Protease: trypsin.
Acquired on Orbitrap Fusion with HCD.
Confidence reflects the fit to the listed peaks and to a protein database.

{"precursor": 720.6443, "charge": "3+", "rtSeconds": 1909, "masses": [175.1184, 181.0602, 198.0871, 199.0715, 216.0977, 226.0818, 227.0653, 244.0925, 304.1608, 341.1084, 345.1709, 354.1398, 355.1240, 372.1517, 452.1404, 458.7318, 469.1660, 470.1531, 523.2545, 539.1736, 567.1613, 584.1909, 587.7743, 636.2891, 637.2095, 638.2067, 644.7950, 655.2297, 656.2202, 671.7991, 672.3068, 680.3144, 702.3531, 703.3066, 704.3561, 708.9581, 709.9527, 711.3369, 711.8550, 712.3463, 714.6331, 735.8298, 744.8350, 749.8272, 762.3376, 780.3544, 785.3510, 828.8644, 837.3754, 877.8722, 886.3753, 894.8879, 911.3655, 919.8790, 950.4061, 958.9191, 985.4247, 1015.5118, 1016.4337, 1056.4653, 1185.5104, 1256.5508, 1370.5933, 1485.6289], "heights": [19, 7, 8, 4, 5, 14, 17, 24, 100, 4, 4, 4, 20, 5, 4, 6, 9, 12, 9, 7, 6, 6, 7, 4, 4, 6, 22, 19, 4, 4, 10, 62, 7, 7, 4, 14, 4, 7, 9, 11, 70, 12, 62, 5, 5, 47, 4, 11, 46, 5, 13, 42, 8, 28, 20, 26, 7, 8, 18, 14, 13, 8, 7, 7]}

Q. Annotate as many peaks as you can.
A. y1 175.1184, y2 304.1608, y6²⁺ 345.1709, y8²⁺ 458.7318, y9²⁺ 523.2545, y10²⁺ 587.7743, y11²⁺ 644.7950, y12²⁺ 680.3144, y13²⁺ 744.8350, y14²⁺ 780.3544, y15²⁺ 837.3754, y16²⁺ 894.8879, y17²⁺ 958.9191, y18²⁺ 1016.4337, b2 244.0925, b3 372.1517, y6-NH3 672.3068, y11-NH3²⁺ 636.2891, y12-NH3²⁺ 671.7991, y13-H2O²⁺ 735.8298, y15-NH3²⁺ 828.8644, y16-NH3²⁺ 886.3753, y17-NH3²⁺ 950.4061, b2-H2O 226.0818, b2-NH3 227.0653, b3-H2O 354.1398, b3-NH3 355.1240, b4-H2O 469.1660, b4-NH3 470.1531, b5-NH3 584.1909, b6-NH3 655.2297, b17-H2O²⁺ 919.8790, a2 216.0977, prec-H2O³⁺ 714.6331

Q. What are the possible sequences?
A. QDQDNAEANEEQVGRGDER [99%]